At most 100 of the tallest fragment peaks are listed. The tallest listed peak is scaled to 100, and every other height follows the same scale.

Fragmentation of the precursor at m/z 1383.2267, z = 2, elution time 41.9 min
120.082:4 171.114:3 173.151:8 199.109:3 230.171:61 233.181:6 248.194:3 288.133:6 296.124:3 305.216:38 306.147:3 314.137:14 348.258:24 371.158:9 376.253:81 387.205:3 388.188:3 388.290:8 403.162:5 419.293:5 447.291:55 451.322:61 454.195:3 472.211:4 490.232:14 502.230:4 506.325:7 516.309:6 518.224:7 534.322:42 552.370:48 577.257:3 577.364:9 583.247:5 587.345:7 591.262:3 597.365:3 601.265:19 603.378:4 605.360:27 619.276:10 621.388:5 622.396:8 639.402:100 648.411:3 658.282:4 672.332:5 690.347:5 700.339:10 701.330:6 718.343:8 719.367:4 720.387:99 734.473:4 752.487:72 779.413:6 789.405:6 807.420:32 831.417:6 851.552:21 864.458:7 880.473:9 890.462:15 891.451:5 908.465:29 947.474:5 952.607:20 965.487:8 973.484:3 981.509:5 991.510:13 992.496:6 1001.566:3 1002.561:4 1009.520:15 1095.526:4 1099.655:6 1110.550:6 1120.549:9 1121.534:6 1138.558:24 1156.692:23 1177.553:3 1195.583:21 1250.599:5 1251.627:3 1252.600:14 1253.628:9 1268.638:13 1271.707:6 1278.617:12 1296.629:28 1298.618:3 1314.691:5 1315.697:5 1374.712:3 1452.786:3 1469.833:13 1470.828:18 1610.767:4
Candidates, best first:
  [TMTpro]-AASADSTTEGTPTDGFTVLSTK[TMTpro] [0.99]
Molecular formula: C106[13C]14H195N25[15N]4O44; Calculated monoisotopic mass: 2764.4264 Da; Precursor mass error: +4.5 ppm; Intensity explained: 75%; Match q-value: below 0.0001; Protein match: Core histone macro-H2A.1 (Macroh2a1, Q9QZQ8); Position in protein: 168-189; Organism: Mus musculus
Identified fragments: [(120.082, "Imm-F"), (171.114, "internal TP-CO"), (199.109, "internal TP"), (296.124, "internal PTD-H2O"), (305.216, "whole tag"), (306.147, "internal GFT"), (314.137, "internal PTD"), (348.258, "a1"), (371.158, "internal PTDG"), (376.253, "b1"), (419.293, "a2"), (447.291, "b2"), (451.322, "y1"), (506.325, "a3"), (516.309, "b3-H2O"), (518.224, "internal PTDGF"), (534.322, "b3"), (552.370, "y2"), (577.364, "a4"), (587.345, "b4-H2O"), (605.360, "b4"), (619.276, "internal PTDGFT"), (621.388, "y3-H2O"), (639.402, "y3"), (720.387, "b5"), (734.473, "y4-H2O"), (752.487, "y4"), (789.405, "b6-H2O"), (807.420, "b6"), (851.552, "y5"), (880.473, "a7"), (890.462, "b7-H2O"), (908.465, "b7"), (952.607, "y6"), (991.510, "b8-H2O"), (1009.520, "b8"), (1120.549, "b9-H2O"), (1138.558, "b9"), (1156.692, "y8"), (1195.583, "b10"), (1268.638, "a11"), (1278.617, "b11-H2O"), (1296.629, "b11"), (1374.712, "prec-NH3++"), (1452.786, "y11-NH3"), (1469.833, "y11"), (1470.828, "y11 iso1")]

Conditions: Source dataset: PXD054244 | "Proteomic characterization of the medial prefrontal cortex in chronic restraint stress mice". The material is from Mus musculus. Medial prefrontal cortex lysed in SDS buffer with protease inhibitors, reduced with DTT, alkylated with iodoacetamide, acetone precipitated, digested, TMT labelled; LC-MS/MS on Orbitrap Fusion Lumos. Experimental condition: material: medial prefrontal cortex. Protease: trypsin. Note that the instrument was Orbitrap Fusion Lumos.